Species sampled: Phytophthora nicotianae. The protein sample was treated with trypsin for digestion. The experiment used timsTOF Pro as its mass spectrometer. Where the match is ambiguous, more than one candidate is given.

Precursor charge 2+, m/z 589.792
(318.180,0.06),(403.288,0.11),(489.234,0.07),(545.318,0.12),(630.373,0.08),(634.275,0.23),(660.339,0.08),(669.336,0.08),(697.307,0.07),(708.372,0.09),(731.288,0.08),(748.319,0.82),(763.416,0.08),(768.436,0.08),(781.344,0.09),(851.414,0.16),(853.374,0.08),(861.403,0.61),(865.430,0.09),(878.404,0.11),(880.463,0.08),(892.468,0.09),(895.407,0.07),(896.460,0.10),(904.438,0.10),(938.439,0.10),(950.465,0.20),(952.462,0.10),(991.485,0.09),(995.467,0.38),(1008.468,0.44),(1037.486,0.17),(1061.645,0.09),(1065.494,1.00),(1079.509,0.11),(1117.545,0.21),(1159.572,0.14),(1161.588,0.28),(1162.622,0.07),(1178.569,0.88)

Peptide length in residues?
Number of residues: 11.

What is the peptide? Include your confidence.
IGFLNDGADEK
Estimated probability: 0.99
Next best: -

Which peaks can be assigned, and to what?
{"y6": 634.28, "y7": 748.32, "y8": 861.40, "y9": 1008.47, "y10": 1065.49, "b3": 318.18, "b5": 545.32, "b6": 660.34, "y7-NH3": 731.29}

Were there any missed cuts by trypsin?
No, none.